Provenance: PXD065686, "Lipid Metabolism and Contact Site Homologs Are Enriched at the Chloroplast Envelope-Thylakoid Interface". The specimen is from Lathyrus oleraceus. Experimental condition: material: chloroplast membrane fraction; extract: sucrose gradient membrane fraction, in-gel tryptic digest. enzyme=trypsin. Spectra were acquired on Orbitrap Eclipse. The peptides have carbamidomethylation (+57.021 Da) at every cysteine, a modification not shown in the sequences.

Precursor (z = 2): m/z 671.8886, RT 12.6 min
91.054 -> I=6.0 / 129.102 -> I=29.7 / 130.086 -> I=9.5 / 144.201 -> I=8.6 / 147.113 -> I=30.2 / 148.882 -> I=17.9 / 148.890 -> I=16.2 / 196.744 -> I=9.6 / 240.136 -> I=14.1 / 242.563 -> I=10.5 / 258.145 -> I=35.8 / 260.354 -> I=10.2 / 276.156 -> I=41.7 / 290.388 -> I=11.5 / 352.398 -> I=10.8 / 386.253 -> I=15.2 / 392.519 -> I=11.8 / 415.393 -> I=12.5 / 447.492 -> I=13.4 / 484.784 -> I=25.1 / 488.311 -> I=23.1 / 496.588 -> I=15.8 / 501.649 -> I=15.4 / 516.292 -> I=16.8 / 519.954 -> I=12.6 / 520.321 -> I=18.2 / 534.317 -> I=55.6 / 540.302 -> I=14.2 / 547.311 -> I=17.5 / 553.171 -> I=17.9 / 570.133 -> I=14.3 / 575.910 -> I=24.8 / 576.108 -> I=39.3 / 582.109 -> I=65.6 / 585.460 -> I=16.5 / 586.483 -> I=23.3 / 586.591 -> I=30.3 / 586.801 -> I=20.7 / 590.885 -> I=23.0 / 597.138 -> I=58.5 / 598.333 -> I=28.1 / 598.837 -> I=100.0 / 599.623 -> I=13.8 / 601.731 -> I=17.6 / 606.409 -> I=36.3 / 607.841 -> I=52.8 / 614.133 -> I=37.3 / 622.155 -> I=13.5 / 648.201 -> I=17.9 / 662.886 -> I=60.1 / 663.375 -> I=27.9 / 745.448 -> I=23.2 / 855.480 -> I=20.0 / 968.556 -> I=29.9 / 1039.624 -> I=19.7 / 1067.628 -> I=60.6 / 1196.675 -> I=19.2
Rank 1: KTRPDKELVEK 99%
Mods: none
Molecular formula: C58H103N17O19
Precursor mass error: +0.8 ppm
Intensity explained: 49%
Backbone bonds with an ion: 7 of 10
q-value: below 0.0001
From protein: Protein TIC110, chloroplastic (KIW84_021671, A0A9D5B4A8)
Species: Pisum sativum
Peak annotations: 129.102 is y1-H2O, 130.086 is y1-NH3, 147.113 is y1, 258.145 is y2-H2O, 276.156 is y2, 386.253 is b3, 484.784 is b8++, 488.311 is y4, 534.317 is b9++, 598.333 is b5, 598.837 is b10++, 607.841 is y10++, 662.886 is parent-H2O++, 663.375 is parent-NH3++, 745.448 is y6, 855.480 is b7, 968.556 is b8, 1039.624 is a9, 1067.628 is b9, 1196.675 is b10